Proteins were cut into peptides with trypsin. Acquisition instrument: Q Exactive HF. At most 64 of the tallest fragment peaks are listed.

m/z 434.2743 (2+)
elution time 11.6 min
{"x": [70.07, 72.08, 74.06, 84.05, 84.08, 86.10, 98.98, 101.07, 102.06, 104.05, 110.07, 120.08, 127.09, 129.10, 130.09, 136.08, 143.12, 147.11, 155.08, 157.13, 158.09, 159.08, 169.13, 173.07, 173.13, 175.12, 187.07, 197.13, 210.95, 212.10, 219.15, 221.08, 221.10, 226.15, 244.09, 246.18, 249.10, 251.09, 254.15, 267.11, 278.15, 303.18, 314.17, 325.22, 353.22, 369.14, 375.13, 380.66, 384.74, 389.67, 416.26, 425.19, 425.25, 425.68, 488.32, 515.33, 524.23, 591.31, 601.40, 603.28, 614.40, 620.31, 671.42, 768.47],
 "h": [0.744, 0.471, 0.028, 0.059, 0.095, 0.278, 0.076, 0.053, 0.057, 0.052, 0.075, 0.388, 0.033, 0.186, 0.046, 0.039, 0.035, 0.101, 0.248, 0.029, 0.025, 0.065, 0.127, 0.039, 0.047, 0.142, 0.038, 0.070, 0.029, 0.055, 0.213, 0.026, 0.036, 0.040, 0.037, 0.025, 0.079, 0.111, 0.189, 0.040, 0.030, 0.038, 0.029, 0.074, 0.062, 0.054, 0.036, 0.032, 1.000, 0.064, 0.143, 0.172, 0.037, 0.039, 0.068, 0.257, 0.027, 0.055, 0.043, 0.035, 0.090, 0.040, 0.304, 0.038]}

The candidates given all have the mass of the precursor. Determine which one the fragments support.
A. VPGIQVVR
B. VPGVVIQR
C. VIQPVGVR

Candidate B, VPGVVIQR. b and y ions with a match: 7 for A, 11 for B and 3 for C.

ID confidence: 0.99
Identified fragments: 70.07 (imm P), 72.08 (imm V), 84.05 (imm Q-NH3), 86.10 (imm L/I), 101.07 (imm Q), 127.09 (PG-CO internal), 155.08 (PG internal), 158.09 (y1-NH3), 169.13 (a2), 175.12 (y1), 197.13 (b2), 226.15 (a3), 254.15 (b3), 303.18 (y2), 325.22 (a4), 353.22 (b4), 384.74 (y7(2+)), 416.26 (y3), 515.33 (y4), 614.40 (y5), 671.42 (y6), 768.47 (y7)